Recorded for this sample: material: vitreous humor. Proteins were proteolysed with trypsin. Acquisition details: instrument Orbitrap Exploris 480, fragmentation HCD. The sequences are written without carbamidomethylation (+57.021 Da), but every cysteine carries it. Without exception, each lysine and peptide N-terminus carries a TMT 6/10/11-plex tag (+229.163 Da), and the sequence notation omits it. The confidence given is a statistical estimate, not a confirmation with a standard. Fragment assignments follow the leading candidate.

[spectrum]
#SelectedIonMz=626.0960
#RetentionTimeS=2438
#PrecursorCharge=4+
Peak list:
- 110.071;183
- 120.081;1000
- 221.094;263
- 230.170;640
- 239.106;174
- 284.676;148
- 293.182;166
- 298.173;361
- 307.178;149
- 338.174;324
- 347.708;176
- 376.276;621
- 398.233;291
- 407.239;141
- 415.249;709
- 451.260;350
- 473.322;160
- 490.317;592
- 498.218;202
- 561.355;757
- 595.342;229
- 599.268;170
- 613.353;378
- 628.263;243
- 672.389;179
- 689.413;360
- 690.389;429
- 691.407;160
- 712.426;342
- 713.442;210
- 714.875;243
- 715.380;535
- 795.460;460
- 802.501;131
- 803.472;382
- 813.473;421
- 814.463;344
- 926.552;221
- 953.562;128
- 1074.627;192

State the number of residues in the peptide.
The peptide has 19 residues.

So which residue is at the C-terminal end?
Lysine, symbol K.

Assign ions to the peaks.
120.081 (Imm-F); 230.170 (whole tag); 298.173 (int PTV); 376.276 (y1); 415.249 (b2); 490.317 (y2); 498.218 (int PPSSE); 561.355 (y3); 595.342 (b4-H2O); 613.353 (b4); 672.389 (y4-NH3); 689.413 (y4); 712.426 (b5); 714.875 (y11++); 795.460 (b6-H2O); 802.501 (y5); 813.473 (b6); 926.552 (b7)

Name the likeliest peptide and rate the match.
ANPTVTLFPPSSEELQANK
Estimated probability: 0.99

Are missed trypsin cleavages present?
Zero missed sites.

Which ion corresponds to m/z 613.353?
The peak at m/z 613.353 is the ion b4, which here means the first 4 residues (ANPT), charge 1+.

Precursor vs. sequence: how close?
theoretical_mz=626.0968; error=-1.2 ppm.

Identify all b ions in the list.
b2, b4, b5, b6 and b7.